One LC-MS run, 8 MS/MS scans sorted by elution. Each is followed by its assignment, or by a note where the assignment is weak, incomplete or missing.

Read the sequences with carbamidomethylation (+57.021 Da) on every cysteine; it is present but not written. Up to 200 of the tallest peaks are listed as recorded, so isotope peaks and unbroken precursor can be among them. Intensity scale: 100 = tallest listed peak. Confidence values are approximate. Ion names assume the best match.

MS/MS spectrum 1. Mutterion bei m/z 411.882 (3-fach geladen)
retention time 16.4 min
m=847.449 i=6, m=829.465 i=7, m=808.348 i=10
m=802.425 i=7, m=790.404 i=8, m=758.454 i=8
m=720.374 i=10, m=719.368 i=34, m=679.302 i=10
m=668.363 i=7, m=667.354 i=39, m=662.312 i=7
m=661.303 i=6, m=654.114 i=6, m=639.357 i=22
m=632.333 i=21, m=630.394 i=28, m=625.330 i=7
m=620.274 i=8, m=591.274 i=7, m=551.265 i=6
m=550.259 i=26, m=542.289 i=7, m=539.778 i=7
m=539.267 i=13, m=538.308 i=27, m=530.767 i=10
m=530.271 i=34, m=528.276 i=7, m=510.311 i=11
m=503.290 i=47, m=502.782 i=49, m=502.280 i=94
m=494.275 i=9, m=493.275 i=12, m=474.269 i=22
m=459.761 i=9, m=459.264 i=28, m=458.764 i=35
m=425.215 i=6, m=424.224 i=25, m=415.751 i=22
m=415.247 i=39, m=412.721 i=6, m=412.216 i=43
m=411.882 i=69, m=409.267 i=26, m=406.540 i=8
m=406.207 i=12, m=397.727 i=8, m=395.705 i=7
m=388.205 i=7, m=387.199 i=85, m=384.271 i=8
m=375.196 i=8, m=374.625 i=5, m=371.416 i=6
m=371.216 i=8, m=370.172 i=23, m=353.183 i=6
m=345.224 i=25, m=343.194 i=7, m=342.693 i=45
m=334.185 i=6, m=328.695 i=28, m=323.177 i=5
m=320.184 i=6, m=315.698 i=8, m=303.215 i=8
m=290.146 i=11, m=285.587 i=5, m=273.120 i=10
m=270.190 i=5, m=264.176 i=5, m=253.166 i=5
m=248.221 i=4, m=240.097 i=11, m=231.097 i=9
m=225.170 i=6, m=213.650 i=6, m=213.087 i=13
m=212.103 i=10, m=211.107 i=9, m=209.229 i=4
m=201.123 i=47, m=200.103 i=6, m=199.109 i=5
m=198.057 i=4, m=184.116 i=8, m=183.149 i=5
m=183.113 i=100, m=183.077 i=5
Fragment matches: none made
Top candidate: no reliable match

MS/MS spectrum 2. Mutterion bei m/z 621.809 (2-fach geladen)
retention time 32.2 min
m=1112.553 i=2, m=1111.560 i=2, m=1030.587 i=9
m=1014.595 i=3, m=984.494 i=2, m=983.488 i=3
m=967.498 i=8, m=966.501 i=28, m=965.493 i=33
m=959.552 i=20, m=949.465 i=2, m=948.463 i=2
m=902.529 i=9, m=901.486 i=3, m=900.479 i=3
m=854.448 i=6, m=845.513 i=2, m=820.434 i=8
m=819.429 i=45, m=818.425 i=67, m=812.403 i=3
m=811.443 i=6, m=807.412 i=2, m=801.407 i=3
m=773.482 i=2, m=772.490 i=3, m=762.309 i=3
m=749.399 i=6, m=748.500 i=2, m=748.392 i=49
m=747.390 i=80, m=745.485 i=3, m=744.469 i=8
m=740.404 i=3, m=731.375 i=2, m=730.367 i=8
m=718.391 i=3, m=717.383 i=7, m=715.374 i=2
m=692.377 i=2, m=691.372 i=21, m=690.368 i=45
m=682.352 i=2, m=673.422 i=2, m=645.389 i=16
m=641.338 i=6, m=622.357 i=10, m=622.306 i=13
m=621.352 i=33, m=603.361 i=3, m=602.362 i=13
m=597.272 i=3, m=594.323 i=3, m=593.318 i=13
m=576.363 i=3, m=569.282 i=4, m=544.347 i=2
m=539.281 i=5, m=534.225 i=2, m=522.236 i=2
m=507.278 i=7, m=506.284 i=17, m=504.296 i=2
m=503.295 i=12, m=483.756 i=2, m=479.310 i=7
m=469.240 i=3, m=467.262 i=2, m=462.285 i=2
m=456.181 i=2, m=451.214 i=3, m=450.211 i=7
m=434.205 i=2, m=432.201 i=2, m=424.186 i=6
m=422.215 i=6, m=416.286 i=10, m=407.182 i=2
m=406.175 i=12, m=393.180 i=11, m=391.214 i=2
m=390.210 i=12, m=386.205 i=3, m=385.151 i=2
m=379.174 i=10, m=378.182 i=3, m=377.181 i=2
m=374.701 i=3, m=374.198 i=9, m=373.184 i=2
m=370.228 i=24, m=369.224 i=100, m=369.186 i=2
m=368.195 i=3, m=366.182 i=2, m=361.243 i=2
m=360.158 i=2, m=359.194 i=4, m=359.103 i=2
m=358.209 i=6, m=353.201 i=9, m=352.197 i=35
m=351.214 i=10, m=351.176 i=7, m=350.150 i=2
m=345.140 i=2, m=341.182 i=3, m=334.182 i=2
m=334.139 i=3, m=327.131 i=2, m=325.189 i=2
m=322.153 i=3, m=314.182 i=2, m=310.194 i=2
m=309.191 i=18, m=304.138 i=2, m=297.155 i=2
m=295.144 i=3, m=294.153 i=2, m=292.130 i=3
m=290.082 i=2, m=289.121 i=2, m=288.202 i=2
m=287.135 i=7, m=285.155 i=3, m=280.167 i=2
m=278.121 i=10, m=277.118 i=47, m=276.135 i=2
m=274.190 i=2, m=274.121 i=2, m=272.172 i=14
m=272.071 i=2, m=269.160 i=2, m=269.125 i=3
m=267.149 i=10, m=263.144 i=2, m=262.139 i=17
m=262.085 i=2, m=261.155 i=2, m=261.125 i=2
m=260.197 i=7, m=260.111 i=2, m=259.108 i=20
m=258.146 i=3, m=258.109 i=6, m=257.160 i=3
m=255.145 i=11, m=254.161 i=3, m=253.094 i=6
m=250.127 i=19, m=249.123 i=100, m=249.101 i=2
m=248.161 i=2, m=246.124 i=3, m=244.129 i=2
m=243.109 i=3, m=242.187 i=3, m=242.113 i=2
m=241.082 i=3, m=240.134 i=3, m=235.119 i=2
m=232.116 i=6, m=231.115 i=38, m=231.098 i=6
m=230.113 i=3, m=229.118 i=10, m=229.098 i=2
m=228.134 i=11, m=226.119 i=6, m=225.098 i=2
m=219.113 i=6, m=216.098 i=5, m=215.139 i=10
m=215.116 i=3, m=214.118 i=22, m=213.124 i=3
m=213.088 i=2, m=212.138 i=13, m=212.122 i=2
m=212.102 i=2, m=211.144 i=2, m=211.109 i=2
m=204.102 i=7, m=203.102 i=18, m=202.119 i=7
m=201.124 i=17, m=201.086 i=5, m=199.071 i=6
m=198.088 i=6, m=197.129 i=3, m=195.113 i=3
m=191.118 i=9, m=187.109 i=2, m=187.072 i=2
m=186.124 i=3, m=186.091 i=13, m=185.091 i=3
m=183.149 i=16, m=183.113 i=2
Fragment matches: none made
Top candidate: unknown
Seems to contain ions of: EFFAGPSHPPR, 2+, precursor 621.31. Ions: 272.172 is y2, 277.118 is b2, 369.224 is y3, 424.186 is b3, 506.284 is y4, 593.318 is y5, 690.368 is y6, 747.390 is y7, 818.425 is y8, 965.493 is y9

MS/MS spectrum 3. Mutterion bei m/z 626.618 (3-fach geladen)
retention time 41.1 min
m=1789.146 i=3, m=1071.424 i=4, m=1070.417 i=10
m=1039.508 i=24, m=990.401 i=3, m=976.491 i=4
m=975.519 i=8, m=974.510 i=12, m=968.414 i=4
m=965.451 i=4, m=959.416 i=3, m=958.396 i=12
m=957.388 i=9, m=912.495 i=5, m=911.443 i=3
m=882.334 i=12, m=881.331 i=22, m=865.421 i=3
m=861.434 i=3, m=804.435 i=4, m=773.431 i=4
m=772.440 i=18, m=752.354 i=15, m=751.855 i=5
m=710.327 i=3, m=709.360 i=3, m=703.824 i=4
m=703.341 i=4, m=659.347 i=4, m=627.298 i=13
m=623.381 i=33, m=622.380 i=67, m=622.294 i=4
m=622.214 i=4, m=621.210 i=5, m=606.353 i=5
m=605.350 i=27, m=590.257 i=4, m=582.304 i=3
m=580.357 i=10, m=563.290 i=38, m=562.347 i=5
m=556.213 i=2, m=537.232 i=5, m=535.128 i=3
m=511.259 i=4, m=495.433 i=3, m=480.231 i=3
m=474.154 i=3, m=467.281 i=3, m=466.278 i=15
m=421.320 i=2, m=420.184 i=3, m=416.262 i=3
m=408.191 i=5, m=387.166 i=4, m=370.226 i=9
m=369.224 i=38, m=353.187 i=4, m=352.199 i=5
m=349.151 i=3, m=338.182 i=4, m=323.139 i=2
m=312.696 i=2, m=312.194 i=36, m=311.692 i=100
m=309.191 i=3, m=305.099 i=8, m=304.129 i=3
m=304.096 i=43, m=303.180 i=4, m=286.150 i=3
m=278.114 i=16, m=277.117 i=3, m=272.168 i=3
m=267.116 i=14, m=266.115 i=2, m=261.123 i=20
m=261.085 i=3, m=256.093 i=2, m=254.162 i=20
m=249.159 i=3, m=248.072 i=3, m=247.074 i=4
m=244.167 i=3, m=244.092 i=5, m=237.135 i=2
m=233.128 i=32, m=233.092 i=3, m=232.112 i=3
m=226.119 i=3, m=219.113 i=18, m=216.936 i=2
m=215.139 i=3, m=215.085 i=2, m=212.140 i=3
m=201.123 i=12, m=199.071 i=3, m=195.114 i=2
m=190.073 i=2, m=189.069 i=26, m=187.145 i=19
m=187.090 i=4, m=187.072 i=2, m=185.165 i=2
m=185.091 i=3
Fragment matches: none made
Top candidate: unassigned

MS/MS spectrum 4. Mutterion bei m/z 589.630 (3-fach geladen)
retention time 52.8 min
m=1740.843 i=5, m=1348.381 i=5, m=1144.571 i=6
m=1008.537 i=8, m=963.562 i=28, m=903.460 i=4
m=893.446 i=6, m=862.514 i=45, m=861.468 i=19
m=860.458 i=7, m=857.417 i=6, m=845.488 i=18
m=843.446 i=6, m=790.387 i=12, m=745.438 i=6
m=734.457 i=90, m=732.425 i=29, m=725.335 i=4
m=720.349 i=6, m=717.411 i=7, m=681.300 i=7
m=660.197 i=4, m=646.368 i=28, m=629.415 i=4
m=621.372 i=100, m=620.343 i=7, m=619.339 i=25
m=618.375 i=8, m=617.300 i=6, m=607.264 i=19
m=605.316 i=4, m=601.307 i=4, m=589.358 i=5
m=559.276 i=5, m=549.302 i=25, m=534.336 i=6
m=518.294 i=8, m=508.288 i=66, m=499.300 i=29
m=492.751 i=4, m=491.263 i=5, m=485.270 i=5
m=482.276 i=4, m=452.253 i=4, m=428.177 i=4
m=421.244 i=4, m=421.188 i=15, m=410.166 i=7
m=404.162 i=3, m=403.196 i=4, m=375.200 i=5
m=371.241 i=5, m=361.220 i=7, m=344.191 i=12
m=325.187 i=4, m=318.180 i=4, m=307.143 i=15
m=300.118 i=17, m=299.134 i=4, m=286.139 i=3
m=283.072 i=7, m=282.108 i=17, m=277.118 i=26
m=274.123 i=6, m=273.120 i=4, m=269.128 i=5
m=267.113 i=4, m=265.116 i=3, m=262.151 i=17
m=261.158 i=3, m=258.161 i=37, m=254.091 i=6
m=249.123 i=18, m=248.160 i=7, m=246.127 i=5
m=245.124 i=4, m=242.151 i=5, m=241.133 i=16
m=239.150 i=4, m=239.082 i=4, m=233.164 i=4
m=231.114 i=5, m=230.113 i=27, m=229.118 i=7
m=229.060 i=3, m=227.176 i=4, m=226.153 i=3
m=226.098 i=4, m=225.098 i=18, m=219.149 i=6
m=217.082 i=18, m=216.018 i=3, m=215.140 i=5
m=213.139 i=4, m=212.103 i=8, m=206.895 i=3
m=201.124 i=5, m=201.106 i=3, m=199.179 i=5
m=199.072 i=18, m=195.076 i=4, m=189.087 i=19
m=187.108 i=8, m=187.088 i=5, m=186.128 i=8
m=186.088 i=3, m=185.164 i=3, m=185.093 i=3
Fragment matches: 307.143 is y2 +CK, 421.188 is y3 +N, 607.264 is y4 +W, 720.349 is y5 +L, 857.417 is y6 +H, 1144.571 is y9 +SIS, 404.162 is y3-NH3, 605.316 is b5-H2O, 258.161 is a2, 371.241 is a3
Top candidate: WVLSHSISHLWNCK
Confidence: probable

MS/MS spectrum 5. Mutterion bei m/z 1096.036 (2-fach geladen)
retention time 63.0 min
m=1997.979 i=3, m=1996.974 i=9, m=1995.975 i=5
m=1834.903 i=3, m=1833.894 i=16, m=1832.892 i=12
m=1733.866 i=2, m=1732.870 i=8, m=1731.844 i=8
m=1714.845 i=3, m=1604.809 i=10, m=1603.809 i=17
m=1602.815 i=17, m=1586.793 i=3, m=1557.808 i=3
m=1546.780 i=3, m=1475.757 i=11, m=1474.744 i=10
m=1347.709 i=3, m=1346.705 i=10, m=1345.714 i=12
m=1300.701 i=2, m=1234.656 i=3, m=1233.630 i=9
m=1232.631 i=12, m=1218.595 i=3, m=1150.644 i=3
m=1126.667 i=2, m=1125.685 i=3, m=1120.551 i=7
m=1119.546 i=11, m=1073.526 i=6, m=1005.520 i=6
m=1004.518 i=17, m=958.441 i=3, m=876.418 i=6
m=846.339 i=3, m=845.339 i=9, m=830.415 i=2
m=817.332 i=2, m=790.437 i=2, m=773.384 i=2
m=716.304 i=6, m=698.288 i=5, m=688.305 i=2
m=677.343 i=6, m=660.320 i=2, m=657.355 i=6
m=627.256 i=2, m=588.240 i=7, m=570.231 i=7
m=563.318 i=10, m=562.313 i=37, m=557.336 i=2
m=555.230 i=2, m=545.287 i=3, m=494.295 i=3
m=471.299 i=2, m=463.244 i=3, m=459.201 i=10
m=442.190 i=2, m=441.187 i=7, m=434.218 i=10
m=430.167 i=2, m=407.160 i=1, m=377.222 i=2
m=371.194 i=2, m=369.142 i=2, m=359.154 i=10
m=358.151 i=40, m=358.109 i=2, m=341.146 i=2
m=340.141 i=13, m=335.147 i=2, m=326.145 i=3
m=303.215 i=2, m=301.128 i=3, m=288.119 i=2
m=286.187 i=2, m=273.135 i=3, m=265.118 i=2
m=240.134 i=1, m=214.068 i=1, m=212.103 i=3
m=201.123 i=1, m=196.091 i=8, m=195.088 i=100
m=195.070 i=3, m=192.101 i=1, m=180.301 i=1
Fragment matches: none made
Top candidate: unassigned

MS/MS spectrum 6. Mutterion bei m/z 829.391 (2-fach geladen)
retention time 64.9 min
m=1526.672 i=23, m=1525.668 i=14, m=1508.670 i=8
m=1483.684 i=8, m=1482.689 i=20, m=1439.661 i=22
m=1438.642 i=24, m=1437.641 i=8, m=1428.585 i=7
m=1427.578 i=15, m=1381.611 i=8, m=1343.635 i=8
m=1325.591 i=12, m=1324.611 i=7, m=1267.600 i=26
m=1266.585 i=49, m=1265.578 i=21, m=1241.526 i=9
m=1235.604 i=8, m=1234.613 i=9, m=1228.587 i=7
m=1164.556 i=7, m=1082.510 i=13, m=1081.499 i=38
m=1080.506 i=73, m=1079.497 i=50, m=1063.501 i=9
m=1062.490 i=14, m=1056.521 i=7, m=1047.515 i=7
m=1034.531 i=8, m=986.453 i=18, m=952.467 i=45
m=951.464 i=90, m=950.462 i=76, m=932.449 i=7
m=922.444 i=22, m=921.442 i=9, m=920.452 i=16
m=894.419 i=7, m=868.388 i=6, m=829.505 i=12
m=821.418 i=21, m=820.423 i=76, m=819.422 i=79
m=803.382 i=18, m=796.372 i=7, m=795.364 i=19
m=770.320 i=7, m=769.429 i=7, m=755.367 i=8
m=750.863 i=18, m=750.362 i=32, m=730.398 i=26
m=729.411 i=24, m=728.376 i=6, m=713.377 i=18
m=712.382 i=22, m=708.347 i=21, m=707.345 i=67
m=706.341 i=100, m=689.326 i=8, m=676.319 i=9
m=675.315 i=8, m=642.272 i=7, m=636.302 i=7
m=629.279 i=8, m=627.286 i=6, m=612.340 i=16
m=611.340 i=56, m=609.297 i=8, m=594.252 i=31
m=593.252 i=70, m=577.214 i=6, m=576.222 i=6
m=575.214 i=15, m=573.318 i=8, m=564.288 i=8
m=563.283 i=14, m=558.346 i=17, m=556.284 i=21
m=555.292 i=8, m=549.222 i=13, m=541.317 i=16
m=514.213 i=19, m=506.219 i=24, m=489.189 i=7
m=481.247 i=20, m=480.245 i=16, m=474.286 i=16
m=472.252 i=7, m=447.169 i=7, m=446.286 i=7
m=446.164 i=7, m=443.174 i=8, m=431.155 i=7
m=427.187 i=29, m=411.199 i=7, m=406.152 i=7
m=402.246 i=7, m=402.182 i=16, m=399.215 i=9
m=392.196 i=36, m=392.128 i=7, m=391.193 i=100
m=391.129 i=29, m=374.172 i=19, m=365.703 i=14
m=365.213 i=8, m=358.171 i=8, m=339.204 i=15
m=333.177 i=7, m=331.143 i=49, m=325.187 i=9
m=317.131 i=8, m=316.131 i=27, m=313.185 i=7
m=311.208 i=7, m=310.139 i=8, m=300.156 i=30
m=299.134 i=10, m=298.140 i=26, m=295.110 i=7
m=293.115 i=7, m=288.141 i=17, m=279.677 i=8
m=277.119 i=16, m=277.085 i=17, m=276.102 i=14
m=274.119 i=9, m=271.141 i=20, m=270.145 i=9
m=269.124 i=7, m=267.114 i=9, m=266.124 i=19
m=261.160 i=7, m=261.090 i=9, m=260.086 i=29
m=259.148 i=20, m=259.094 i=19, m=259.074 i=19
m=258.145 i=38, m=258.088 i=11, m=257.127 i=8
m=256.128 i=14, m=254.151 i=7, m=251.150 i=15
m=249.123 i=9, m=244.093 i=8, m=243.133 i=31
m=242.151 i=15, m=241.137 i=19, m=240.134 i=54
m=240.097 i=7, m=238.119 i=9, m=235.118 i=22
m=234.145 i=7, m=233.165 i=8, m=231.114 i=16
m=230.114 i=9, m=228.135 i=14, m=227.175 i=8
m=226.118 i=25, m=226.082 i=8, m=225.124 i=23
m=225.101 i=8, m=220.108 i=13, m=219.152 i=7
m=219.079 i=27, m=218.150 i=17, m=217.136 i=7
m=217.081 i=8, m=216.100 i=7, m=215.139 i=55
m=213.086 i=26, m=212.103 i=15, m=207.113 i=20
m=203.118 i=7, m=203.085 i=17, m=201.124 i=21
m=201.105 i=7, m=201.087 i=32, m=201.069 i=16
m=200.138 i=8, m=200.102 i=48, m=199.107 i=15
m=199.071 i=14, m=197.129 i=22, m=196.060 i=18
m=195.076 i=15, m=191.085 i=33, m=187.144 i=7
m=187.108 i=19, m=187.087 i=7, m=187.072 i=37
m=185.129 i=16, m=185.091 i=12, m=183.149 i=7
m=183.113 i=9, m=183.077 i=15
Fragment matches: none made
Top candidate: no reliable match
Seems to contain ions of: MSGDWEMILSDSER, 2+, precursor 828.36. Ions: 219.079 is b2, 276.102 is b3, 391.129 is b4, 391.193 is y3, 506.219 is y4, 593.252 is y5, 706.341 is y6, 819.422 is y7, 950.462 is y8, 1079.497 is y9, 1265.578 is y10

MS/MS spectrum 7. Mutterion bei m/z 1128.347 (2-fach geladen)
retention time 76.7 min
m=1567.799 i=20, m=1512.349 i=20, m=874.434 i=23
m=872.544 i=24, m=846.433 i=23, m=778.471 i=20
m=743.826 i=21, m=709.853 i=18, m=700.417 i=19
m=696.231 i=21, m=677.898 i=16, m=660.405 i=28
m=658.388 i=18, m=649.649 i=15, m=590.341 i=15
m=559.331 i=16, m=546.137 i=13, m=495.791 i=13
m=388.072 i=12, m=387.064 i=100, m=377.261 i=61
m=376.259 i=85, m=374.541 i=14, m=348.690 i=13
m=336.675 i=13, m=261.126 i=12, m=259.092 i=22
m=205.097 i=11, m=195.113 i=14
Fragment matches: none made
Top candidate: no confident match

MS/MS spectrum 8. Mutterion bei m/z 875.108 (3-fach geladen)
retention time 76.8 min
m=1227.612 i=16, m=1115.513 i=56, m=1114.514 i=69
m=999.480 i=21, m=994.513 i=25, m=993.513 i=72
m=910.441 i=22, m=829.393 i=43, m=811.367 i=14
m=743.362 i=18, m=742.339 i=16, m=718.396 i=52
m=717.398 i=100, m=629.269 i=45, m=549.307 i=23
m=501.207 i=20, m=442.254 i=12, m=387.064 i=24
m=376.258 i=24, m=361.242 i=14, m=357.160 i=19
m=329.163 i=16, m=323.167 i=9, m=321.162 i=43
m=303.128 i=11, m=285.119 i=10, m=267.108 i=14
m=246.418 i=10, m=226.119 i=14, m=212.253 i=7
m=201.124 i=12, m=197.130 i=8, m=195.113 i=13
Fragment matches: none made
Top candidate: unidentified
Seems to contain ions of: AYHEQLSVADITNSVFEPAGMLTK, 3+, precursor 874.44. Ions: 361.242 is y3, 501.207 is b4, 549.307 is y5, 629.269 is b5, 717.398 is y7, 993.513 is y9, 1114.514 is b10

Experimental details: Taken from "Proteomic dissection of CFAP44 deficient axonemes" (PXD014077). This sample is of Leishmania mexicana MHOM/GT/2001/U1103 origin. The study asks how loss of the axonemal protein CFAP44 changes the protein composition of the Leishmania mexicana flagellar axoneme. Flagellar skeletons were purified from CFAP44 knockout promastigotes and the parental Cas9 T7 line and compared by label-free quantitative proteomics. Promastigotes extracted with 1% octylglucoside, then 1M NaCl; flagellar skeletons purified by sucrose gradient centrifugation; FASP tryptic digestion; LC-MS/MS on Q Exactive; label-free quantitation (SINQ). Experimental condition: strain: MHOM/GT/2001/U1103 Cas9 T7; material: flagellar skeletons (axonemes) of promastigotes; genotype: parental (Cas9 T7); extract: detergent- and salt-insoluble flagellar skeleton fraction. Digestion was done with trypsin. Recorded with HCD fragmentation (instrument: Q Exactive).